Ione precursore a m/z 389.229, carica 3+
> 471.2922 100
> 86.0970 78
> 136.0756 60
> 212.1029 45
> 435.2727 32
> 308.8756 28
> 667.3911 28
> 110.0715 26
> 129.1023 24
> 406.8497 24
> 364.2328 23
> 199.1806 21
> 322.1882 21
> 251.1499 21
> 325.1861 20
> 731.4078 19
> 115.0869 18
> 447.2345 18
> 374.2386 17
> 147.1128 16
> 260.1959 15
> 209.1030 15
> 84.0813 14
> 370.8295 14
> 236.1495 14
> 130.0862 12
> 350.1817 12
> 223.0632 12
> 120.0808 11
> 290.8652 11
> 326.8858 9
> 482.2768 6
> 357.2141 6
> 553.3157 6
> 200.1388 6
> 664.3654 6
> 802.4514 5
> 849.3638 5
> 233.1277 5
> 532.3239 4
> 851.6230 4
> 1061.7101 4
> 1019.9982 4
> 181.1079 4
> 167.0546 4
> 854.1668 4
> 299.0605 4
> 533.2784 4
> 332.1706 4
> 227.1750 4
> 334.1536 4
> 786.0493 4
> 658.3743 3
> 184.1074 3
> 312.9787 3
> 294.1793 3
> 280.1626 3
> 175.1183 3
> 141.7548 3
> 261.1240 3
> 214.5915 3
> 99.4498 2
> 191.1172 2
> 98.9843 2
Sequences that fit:
1) LLHAPYPNIK - 0.99
Formula: C56H88N14O13 | Bond coverage: 8 of 9 | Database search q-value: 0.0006 | Observed mass: 1164.665 Da
Fragment ions:
mz,ion
84.0813,K-NH3 immonium
86.0970,L/I immonium
110.0715,H immonium
129.1023,y1-H2O
130.0862,y1-NH3
136.0756,Y immonium
147.1128,y1
181.1079,internal HA-CO
184.1074,internal PN-CO
199.1806,a2
209.1030,internal HA
212.1029,internal PN
227.1750,b2
233.1277,internal PY-CO
236.1495,y4²⁺
251.1499,internal LH
260.1959,y2
261.1240,internal PY
322.1882,internal LHA
325.1861,internal PNI
357.2141,y3-NH3
364.2328,b3
374.2386,y3
435.2727,b4
471.2922,y4
532.3239,b5
731.4078,y6
802.4514,y7

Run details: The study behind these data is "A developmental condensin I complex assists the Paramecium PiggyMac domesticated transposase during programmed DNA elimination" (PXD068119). Origin (species): Paramecium tetraurelia. Cleavage enzyme: trypsin. Acquisition instrument: timsTOF Pro 2.